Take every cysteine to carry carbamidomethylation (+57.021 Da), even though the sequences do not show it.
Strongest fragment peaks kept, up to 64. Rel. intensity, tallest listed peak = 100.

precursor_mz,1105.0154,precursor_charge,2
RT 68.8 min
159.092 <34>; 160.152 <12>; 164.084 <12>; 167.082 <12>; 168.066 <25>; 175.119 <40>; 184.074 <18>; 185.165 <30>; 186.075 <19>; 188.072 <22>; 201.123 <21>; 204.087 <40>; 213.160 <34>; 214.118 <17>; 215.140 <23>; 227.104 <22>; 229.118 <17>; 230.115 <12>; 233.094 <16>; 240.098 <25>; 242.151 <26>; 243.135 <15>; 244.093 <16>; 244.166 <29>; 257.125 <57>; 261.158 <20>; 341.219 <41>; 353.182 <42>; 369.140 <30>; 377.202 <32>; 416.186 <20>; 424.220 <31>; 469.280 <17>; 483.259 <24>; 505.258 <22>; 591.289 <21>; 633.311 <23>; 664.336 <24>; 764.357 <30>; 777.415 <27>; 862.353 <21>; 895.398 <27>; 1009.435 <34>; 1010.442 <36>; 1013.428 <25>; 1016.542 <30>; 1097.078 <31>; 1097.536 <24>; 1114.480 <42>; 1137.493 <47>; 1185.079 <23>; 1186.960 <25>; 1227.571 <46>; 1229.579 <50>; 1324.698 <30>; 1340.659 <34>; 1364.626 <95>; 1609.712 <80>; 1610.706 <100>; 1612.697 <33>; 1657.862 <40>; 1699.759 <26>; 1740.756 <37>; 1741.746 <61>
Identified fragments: 175.119 y1, 377.202 y3, 505.258 y4, 633.311 y5, 764.357 y6, 895.398 y7, 1009.435 y8, 1137.493 y9, 1364.626 y12, 1609.712 y15, 1740.756 y16, 213.160 b2, 341.219 b3, 469.280 b4, 185.165 a2, 1010.442 y8 M+1, 1610.706 y15 M+1, 1741.746 y16 M+1
Matches:
1) VLQQMGGMGGLQNMMQQMAR, probability 99%
PTMs: none; Bond coverage: 13 of 19; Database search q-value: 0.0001; Measured neutral mass: 2208.016 Da

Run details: Apparently 1 µg total protein injected on a Q Exactive with a 12 cm column at room temperature; acetic acid may have been used in extraction. Digest: trypsin. Fragmentation type: HCD.